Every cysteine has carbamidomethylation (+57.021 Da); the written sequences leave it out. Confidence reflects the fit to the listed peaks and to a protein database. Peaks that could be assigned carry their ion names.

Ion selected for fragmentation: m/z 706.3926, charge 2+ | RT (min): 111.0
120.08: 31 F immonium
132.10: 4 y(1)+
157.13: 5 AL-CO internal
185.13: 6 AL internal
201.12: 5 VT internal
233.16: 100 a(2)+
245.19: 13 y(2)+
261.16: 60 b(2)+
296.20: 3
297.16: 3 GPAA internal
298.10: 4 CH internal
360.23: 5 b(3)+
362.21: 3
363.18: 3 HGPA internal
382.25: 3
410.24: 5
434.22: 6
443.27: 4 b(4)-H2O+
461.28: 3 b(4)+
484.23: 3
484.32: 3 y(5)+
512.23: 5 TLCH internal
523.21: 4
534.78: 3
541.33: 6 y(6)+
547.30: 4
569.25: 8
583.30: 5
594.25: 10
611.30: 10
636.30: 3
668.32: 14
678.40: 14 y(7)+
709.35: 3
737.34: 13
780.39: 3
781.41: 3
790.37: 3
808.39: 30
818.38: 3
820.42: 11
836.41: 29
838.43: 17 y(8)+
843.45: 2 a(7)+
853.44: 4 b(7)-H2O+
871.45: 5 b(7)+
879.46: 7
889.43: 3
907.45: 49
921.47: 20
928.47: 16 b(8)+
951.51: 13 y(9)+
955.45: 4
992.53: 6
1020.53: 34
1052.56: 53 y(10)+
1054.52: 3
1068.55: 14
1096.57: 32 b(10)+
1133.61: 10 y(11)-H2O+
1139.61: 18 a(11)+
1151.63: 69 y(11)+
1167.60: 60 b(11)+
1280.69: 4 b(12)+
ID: FIVTLCHGPAALL
Conf.: 99%
Modifications: only the fixed ones; Molecular formula: C66H106N16O16S; Calculated mass: 1410.7693 Da; Matched intensity: 64%; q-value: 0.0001; From protein: Protein/nucleic acid deglycase HchA (hchA, P64312); Residues: 185-197; Taxon: Staphylococcus aureus; Precursor neutral mass: 1410.771 Da

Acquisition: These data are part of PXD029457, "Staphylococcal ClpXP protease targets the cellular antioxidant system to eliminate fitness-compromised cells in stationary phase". Species sampled: Staphylococcus aureus. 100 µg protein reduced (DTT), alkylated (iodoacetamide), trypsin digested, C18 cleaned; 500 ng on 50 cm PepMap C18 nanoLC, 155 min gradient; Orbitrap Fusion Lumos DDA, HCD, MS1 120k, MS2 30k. Proteins were proteolysed with trypsin. Instrument: Orbitrap Fusion Lumos.